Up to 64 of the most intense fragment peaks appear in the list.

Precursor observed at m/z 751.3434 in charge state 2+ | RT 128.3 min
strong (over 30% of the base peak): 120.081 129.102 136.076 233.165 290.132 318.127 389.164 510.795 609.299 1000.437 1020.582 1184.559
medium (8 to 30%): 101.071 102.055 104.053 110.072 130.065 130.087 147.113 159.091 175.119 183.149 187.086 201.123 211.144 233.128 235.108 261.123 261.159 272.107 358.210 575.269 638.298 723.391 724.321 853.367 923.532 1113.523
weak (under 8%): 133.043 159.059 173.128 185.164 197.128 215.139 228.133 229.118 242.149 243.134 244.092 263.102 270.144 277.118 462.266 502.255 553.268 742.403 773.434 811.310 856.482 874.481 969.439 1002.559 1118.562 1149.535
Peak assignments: 102.055 = E immonium, 104.053 = M immonium, 120.081 = F immonium, 136.076 = Y immonium, 159.091 = W immonium, 175.119 = y1, 233.128 = internal PY-CO, 233.165 = internal LF-CO, 261.123 = internal PY, 261.159 = internal LF, 277.118 = internal FE, 290.132 = a2, 318.127 = b2, 389.164 = b3, 609.299 = y5, 724.321 = y6, 853.367 = y7, 1000.437 = y8, 1113.523 = y9, 1184.559 = y10
Call: MWALFEDPYSSR, firm, 99%
Modifications: none | Intensity explained: 57% | Backbone bonds with an ion: 7 of 11 | Order not fixed by the main ion series: M1-W2, P8-S11

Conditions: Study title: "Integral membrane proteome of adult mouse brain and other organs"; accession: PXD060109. This sample is of Mus musculus origin. Experimental condition: genotype: wild type; material: forebrain; extract: integral membrane fraction (carbonate-extracted); time: adult. Enzymatic digestion was performed using trypsin.